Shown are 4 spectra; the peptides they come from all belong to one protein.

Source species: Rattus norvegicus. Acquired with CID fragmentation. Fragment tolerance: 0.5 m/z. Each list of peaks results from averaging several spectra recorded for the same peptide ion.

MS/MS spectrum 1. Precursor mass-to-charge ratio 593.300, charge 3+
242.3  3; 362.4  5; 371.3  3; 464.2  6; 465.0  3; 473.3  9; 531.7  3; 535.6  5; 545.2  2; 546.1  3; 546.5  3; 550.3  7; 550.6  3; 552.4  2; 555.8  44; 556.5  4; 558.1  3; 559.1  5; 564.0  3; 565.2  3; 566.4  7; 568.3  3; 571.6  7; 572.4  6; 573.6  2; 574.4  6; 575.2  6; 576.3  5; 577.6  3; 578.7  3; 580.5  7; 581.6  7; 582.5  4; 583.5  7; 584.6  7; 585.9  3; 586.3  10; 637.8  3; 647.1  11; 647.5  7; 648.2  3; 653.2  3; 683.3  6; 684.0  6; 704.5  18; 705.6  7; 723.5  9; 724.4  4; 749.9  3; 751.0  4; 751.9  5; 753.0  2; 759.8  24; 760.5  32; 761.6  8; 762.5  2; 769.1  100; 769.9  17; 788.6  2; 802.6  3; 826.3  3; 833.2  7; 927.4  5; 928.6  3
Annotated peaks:
y4	473.3
y5 +L	586.3
y6 +H	723.5
y11^2	647.1
y12^2 +D	704.5
y13^2 +E	769.1
y14^3 +K	555.8
b2 +IK	242.3
b3 +E	371.3
y13-H2O^2	759.8
y6 isotope	724.4
Possible sequences:
1. IKEDDSYGFHLNAIR, confident, 99%

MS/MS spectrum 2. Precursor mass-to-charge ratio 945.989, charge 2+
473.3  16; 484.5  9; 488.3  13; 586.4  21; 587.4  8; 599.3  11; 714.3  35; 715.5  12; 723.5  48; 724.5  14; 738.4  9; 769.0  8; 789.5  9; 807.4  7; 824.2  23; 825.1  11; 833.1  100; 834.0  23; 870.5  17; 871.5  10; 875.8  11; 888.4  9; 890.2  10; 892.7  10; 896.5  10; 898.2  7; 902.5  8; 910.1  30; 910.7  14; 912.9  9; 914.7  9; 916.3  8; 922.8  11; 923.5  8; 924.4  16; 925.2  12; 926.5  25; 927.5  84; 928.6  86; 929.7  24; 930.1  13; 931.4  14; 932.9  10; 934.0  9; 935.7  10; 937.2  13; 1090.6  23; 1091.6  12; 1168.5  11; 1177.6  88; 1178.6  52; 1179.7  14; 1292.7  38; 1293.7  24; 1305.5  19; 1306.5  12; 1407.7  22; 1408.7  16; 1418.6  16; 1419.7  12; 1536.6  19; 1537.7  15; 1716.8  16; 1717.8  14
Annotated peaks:
y4	473.3
y5 +L	586.4
y6 +H	723.5
y7 +F	870.5
y8 +G	927.5
y9 +Y	1090.6
y10 +S	1177.6
y11 +D	1292.7
y12 +D	1407.7
y13 +E	1536.6
y13^2	769.0
y14^2 +K	833.1
b5	599.3
b6 +D	714.3
b10	1168.5
b11 +H	1305.5
b12 +L	1418.6
b15 +NAI	1716.8
parent-H2O^2	937.2
y5 isotope	587.4
y6 isotope	724.5
y7 isotope	871.5
y9 isotope	1091.6
y10 isotope	1178.6
y11 isotope	1293.7
b11 isotope	1306.5
y12 isotope	1408.7
b12 isotope	1419.7
y13 isotope	1537.7
b15 isotope	1717.8
Possible sequences:
1. LIKEDDSYGFHLNAIR, confident, 99%

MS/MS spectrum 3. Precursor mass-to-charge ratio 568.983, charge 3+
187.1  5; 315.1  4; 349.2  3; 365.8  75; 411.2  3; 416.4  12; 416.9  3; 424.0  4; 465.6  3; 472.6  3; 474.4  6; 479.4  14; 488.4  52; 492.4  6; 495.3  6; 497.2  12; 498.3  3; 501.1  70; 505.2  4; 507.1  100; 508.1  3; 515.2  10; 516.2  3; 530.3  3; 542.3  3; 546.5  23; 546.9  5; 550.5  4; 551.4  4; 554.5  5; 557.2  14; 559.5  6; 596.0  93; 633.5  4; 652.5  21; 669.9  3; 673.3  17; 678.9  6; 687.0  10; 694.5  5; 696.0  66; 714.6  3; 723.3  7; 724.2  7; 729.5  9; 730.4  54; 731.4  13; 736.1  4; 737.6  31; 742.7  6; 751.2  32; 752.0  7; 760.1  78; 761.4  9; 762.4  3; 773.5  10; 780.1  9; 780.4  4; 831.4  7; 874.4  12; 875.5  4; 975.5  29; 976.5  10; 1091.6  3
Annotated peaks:
y3 +AMK	349.2
y5 +GV	505.2
y6 +Q	633.5
y7 +P	730.4
y7^2	365.8
y8 +T	831.4
y8^2	416.4
y10^2 +DI	530.3
y14^2	760.1
b7	761.4
b8 +I	874.4
b9 +T	975.5
b9^2	488.4
b13^2	678.9
b14^2 +A	714.6
b9-H2O^2	479.4
b15^2 or y15-H2O^2	780.1
y7 isotope	731.4
b7 isotope	762.4
b8 isotope	875.5
b9 isotope	976.5
Possible sequences:
1. KGVFLTDITPQGVAMK, confident, 98%

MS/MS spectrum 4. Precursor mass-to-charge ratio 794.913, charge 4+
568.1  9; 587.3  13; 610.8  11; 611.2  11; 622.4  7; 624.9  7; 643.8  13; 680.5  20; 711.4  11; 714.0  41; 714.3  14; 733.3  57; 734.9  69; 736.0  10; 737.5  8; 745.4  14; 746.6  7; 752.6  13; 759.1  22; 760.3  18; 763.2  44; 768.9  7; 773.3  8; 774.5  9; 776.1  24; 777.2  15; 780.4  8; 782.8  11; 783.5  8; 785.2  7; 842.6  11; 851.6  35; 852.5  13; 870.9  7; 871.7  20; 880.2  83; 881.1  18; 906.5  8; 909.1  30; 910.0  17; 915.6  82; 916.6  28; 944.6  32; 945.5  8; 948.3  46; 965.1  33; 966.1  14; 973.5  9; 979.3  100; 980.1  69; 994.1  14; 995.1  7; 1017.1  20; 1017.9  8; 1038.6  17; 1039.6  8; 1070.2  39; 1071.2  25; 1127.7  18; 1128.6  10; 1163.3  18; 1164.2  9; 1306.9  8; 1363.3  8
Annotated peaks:
y6	622.4
y7 +D	737.5
y14^2	745.4
y16^2 +PD	851.6
y18^2 +AG	915.6
y18^3	610.8
y19^2 +V	965.1
y19^3	643.8
y21^2 +PL	1070.2
y21^3	714.0
y22^2 +D	1127.7
y23^2 +A	1163.3
y26^2 +SSL	1306.9
y27^2 +L	1363.3
y29^3 +PI	979.3
y30^3 +I	1017.1
b10	1038.6
b12^2 +PL	624.9
b28^3	948.3
y16^3 or b11^2	568.1
y25^3 or y16-H2O^2	842.6
b18^2 or y17^2	880.2
b9-NH3 or y18-H2O^2	906.5
b10 isotope	1039.6
Possible sequences:
1. KIPILSSLADPLVAGPDAKGETEHDSAESTK, confident, 99%

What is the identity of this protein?
Na(+)/H(+) exchange regulatory cofactor NHE-RF3 (Pdzk1, Q9JJ40).

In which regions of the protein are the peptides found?
KGVFLTDITPQGVAMK (156-171), LIKEDDSYGFHLNAIR (381-396), IKEDDSYGFHLNAIR (382-396), KIPILSSLADPLVAGPDAKGETEHDSAESTK (467-497).

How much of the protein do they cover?
That is 63 of 523 residues, so 12%.